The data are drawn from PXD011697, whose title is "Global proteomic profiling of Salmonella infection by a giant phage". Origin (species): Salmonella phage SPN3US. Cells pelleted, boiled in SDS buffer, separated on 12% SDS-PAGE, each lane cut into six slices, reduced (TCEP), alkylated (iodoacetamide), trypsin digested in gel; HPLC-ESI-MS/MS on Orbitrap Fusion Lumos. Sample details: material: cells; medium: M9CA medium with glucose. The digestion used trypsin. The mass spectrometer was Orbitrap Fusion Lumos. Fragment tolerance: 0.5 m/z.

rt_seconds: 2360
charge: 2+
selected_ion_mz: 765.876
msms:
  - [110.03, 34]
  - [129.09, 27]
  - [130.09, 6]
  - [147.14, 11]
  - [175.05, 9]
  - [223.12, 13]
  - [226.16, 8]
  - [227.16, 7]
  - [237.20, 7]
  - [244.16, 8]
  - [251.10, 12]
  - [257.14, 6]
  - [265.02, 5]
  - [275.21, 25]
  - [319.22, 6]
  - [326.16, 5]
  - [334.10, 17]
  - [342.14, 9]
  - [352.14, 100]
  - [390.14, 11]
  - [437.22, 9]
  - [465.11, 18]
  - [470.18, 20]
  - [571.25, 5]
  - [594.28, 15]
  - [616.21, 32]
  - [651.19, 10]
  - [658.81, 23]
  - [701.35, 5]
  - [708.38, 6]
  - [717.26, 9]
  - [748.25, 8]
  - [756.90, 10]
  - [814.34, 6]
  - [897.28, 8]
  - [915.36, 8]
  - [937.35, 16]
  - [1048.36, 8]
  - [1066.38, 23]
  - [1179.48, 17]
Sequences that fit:
* DVHIEGYTPEDKK: 0.99
PTMs: none
Calculated mass: 1529.7362 Da
Matched intensity: 79%
Bonds covered: 11 of 12
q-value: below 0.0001
Order not shown by the fragments: P9-E10
Marked peaks: imm(H) = 110.03 | y(1)-H2O = 129.09 | y(1) = 147.14 | y(2)-H2O = 257.14 | y(2) = 275.21 | b(6)++ = 326.16 | b(3)-H2O = 334.10 | b(3) = 352.14 | y(3) = 390.14 | a(4) = 437.22 | b(4) = 465.11 | b(10)++ = 571.25 | b(5) = 594.28 | y(5) = 616.21 | b(6) = 651.19 | y(11)++ = 658.81 | y(12)++ = 708.38 | y(6) = 717.26 | parent-H2O++ = 756.90 | b(7) = 814.34 | b(8)-H2O = 897.28 | b(8) = 915.36 | y(8) = 937.35 | y(9)-H2O = 1048.36 | y(9) = 1066.38 | y(10) = 1179.48